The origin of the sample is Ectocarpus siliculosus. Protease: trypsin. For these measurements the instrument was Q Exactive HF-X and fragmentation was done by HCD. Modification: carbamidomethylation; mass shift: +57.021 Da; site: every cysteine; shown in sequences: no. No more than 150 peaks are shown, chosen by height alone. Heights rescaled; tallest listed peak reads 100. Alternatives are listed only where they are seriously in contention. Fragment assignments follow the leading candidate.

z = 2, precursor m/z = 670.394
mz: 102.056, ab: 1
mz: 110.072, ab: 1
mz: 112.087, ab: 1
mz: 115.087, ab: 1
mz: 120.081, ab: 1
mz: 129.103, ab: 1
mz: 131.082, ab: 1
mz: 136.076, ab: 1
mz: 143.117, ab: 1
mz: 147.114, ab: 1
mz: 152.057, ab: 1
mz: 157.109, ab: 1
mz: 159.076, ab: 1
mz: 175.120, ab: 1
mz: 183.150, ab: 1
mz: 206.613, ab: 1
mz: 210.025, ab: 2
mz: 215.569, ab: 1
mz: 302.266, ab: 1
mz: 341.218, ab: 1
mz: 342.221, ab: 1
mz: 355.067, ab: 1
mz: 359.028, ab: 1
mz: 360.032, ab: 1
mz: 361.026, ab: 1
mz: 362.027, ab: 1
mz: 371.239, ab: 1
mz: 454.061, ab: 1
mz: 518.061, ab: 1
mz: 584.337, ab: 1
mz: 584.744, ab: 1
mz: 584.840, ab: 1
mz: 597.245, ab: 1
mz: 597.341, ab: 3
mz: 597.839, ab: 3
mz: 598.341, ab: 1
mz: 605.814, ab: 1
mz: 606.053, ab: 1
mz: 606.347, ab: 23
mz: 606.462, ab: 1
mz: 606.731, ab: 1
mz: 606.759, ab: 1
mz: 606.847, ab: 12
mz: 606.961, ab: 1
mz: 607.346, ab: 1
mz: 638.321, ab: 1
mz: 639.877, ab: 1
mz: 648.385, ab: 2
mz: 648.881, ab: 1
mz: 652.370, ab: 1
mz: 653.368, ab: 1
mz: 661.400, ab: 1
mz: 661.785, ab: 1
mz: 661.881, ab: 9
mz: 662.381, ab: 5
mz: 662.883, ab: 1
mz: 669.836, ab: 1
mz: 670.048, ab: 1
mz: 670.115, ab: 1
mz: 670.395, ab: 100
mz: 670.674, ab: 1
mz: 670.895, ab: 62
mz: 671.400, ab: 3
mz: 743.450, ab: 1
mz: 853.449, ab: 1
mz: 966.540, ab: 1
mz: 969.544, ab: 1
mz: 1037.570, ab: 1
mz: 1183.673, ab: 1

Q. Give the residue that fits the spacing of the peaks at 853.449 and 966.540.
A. The match is leucine or isoleucine (L/I): gap 113.091, residue mass 113.084.

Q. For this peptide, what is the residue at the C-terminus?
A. It is lysine (K).

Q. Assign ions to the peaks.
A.
* 147.114 = y1 +K
* 743.450 = y6
* 969.544 = y8 +PE
* 1183.673 = y10 +LT
* 371.239 = b3 +RLT
* 853.449 = b7
* 966.540 = b8 +L
* 1037.570 = b9 +A
* 129.103 = y1-H2O
* 661.881 = precursor-NH3^2
* 670.395 = precursor^2
* 102.056 = imm(E)
* 112.087 = imm(R-NH3)
* 662.381 = precursor-NH3^2 13C
* 662.883 = precursor-NH3^2 13C2
* 670.895 = precursor^2 13C
* 671.400 = precursor^2 13C2

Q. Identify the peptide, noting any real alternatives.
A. RLTPEQQLARK (prob. 99%)